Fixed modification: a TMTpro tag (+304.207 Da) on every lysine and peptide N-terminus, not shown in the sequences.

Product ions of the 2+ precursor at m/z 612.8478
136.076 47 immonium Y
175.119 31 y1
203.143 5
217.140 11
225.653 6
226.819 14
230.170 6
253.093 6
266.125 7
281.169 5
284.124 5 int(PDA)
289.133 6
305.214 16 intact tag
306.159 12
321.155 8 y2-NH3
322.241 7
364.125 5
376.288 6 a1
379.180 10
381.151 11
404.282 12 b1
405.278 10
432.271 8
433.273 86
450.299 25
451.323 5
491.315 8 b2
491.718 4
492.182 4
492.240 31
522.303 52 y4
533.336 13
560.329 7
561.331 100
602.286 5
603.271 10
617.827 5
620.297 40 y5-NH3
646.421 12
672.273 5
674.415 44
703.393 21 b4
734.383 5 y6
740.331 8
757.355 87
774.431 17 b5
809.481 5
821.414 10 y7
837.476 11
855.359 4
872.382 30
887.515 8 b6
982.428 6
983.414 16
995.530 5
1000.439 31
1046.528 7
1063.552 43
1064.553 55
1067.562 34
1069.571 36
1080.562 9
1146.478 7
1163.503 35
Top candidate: VSPDAIYR
Confidence in the match: near certain, 99%
Precursor mass error: -2.0 ppm
Cleavages seen: 6 of 7
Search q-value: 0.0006
Protein match: Putative acetyltransferase (Bd0589, Q6MQ91)
Position in protein: 158-165
Order not fixed by the main ion series: P3-D4
Likely co-fragmented peptide: QQLYQDHQWMR (3+), giving y2 (306.159), y3 (492.240), b2 (561.331), b3 (674.415), y5 (757.355), b4 (837.476), y6 (872.382), y7 (1000.439), b6 (1080.562), y8 (1163.503)

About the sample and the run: Taxon: Bdellovibrio bacteriovorus HD100. Proteolytic enzyme: trypsin. Acquired on Orbitrap Fusion Lumos.